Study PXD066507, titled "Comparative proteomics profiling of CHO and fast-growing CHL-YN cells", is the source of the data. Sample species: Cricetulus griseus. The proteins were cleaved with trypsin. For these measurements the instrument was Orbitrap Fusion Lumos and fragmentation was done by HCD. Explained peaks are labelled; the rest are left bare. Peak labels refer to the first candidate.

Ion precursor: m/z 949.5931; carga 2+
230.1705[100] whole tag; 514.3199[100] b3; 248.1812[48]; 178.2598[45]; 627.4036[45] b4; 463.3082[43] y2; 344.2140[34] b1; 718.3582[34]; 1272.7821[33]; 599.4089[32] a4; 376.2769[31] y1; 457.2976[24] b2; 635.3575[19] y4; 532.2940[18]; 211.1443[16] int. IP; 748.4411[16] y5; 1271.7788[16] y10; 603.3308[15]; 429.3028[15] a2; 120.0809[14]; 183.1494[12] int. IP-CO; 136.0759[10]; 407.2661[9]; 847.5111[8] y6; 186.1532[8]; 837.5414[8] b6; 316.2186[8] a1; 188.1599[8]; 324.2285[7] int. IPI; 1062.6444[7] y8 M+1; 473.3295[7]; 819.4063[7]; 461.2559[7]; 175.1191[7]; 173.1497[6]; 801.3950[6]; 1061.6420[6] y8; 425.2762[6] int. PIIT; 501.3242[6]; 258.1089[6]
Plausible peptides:
  [+229.1629]-NLGIPIITVLGDSK[+229.1629]	almost certain, 99%
PTMs: a TMT 6/10/11-plex tag on the N-terminus and a TMT 6/10/11-plex tag on K14; Molecular formula: C81[13C]8H154N18[15N]2O24; Calculated mass: 1897.1654 Da; Share of listed intensity explained: 65%; Bonds covered: 10 of 13; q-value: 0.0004; Observed mass: 1897.172 Da